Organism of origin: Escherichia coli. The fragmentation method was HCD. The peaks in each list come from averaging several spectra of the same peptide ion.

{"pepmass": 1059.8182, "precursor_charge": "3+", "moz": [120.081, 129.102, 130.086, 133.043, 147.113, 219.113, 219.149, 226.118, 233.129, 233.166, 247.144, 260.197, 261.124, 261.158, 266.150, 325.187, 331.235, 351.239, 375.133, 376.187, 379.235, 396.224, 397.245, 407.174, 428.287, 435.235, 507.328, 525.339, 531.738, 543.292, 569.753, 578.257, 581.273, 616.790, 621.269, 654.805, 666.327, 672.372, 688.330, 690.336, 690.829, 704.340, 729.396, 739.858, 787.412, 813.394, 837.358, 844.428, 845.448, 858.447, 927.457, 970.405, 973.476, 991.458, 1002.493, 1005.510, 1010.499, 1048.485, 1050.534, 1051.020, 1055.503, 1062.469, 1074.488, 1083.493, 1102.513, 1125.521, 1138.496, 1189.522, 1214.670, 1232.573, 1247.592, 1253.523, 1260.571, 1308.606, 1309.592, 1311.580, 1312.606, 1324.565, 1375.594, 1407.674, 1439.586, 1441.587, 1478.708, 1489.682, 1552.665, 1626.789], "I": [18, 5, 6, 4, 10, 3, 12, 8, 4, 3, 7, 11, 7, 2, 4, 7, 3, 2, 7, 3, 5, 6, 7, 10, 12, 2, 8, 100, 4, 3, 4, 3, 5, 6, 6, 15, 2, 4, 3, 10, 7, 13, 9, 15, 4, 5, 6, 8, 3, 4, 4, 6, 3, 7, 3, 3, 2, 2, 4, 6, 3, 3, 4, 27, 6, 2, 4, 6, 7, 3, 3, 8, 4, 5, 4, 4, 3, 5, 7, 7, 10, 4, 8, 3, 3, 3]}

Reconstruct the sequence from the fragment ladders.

The neutral mass of the precursor (m/z 1059.8182, 3+) is 3176.433 Da.

y fragments, read from the C-terminus, starting with one water and one proton (19.018):
y1 147.113: +128.095 = K
y2 260.197: +113.084 = L/I
y3 331.235: +71.038 = A
y4 428.287: +97.052 = P
y5 525.339: +97.052 = P
y6 672.372: +147.033 = M(+15.99)
y7 729.396: +57.024 = G
y8 844.428: +115.032 = D
y9 991.458: +147.030 = M(+15.99)
y10 1138.496: +147.038 = M(+15.99)
y11 1253.523: +115.027 = D
y12 1324.565: +71.042 = A
y13 1439.586: +115.021 = D
y14 1552.665: +113.079 = L/I
Difference between MH+ and the last y ion: 1624.78 = residues not identified by this step

From the N-terminus, the b series, with one proton (1.007) as its origin:
b2 247.144: +246.137 = a gap that may be F + V (this step gives no order)
b 407.174: +160.030 = a gap that may be C + G (this step gives no order)
b 621.269: +214.095 = a gap that may be D + V (this step gives no order)
b 970.405: +349.136 = a gap that may be W + Y (this step gives no order)
b 1083.493: +113.088 = L/I
b 1308.606: +225.113 = a gap that may be P + Q (this step gives no order)
b 1407.674: +99.068 = V
b 1478.708: +71.034 = A

From b 1478.708, y 1552.665 and the neutral mass: 147.07 = F

Combined: {246.137}{160.030}{214.095}{349.136}L{225.113}VAFLDADM[Oxidation]M[Oxidation]DGM[Oxidation]PPALK. These steps give only the mass of each gap. Any L could be I.

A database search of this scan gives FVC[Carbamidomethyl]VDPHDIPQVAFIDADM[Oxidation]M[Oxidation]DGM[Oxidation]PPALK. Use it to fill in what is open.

FV weighs 246.137, for the gap of 246.137.
C[Carbamidomethyl] weighs 160.031, for the gap of 160.030.
VD weighs 214.095, for the gap of 214.095.
PHD weighs 349.139, for the gap of 349.136.
PQ weighs 225.111, for the gap of 225.113.
Whole peptide: calculated 3176.433 Da, measured 3176.433.

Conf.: 99%
Matched peaks:
ion	m/z
y5	525.339
b9	1083.493
immonium F	120.081
b13²⁺	739.858
b11²⁺	654.805
b12²⁺	704.340
y4	428.287
a2	219.149
y2	260.197
y1	147.113
b3	407.174
y13	1439.586
y7	729.396
y8	844.428
b13	1478.708
y11	1253.523
internal-PQ	226.118
b24²⁺	1375.594
internal-C[Carbamidomethyl]VD	375.133
y9	991.458
internal-PQV	325.187
b2	247.144
b12	1407.674
y11-CH4SO	1189.522
y1-NH3	130.086
b8	970.405
b5	621.269
internal-PQVA	396.224
y1-H2O	129.102
b11	1308.606
y12	1324.565
internal-PPAL	379.235
b14²⁺	813.394
immonium C(cam)	133.043
y10	1138.496
y12-CH4SO	1260.571
b16²⁺	927.457
internal-PPA	266.150
y6	672.372
y10²⁺	569.753
b11 isotope	1309.592
y10-CH4SO	1074.488
a9	1055.503
internal-AF	219.113
y3	331.235
internal-PQVAF	543.292
internal-FI-CO	233.166
y14	1552.665
internal-FID	376.187
internal-FI	261.158